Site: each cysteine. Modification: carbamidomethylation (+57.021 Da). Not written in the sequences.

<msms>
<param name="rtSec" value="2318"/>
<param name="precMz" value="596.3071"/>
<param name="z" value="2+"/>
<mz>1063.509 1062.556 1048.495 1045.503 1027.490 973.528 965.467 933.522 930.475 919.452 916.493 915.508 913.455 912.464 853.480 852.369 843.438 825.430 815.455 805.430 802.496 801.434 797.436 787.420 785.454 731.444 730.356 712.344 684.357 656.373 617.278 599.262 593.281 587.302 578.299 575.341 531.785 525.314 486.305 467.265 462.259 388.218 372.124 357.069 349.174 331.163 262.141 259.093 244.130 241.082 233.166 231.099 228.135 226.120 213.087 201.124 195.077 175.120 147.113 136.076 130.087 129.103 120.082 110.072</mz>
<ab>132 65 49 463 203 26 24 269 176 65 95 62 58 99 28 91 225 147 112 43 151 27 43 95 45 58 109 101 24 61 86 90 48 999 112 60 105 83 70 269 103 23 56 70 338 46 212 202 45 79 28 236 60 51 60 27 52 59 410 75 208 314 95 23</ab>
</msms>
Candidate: EEMARLLSDK (prob. 99%)
Chemical formula: C49H86N14O18S; Calculated monoisotopic mass: 1190.5965 Da; Precursor error: +2.6 ppm
Marked peaks: y1-H2O 129.103, y1-NH3 130.087, y1 147.113, internal LS 201.124, a2 231.099, b2-H2O 241.082, y2-H2O 244.130, b2 259.093, y2 262.141, y3-H2O 331.163, y3 349.174, b3-H2O 372.124, y4 462.259, y8++ 467.265, y9++ 531.785, y5 575.341, precursor-H2O++ 587.302, b5-H2O 599.262, b5 617.278, b6-H2O 712.344, b6 730.356, y6 731.444, y7-NH3 785.454, b7-H2O 825.430, b7 843.438, b8-H2O 912.464, b8-NH3 913.455, y8-H2O 915.508, y8-NH3 916.493, b8 930.475, y8 933.522, b9-H2O 1027.490, b9 1045.503, y9 1062.556

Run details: The analysed material came from Homo sapiens. Enzyme used for proteolysis: trypsin. For these spectra the fragmentation method was HCD.